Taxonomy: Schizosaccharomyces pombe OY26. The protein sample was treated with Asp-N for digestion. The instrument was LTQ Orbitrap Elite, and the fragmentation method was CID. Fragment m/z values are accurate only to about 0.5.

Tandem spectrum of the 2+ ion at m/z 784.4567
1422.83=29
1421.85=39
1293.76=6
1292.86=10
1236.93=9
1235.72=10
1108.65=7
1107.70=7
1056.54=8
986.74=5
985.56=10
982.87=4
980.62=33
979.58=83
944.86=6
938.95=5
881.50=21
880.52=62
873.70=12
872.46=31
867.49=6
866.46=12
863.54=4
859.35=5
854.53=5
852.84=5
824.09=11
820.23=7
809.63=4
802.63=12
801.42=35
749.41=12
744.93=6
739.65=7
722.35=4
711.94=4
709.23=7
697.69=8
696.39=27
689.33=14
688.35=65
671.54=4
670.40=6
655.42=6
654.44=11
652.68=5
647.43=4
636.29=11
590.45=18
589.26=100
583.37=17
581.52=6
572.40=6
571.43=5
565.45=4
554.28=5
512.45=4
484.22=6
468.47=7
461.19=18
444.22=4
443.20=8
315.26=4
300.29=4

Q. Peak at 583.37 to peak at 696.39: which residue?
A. A gap of 113.02 fits leucine or isoleucine (L/I), residue mass 113.08.

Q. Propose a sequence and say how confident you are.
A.
1) DLAVLALAIVKQGEQ (prob. 99%)

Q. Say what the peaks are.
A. 443.20 -> y4-H2O+ | 461.19 -> y4+ | 565.45 -> b6-H2O+ | 583.37 -> b6+ | 589.26 -> y5+ | 590.45 -> y5+ M+1 | 688.35 -> y6+ | 689.33 -> y6+ M+1 | 696.39 -> b7+ | 749.41 -> b8-H2O+ | 801.42 -> y7+ | 854.53 -> y8-H2O+ | 863.54 -> b9-NH3+ | 872.46 -> y8+ | 880.52 -> b9+ | 881.50 -> b9+ M+1 | 979.58 -> b10+ | 980.62 -> b10+ M+1 | 985.56 -> y9+ | 986.74 -> y9+ M+1 | 1056.54 -> y10+ | 1107.70 -> b11+ | 1235.72 -> b12+ | 1292.86 -> b13+ | 1293.76 -> b13+ M+1 | 1421.85 -> b14+ | 1422.83 -> b14+ M+1

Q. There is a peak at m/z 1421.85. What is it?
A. m/z 1421.85 is assigned as b14+, that is, the first 14 residues (DLAVLALAIVKQGE), charge 1+.

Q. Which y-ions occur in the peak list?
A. y4, y5, y6, y7, y8, y9 and y10.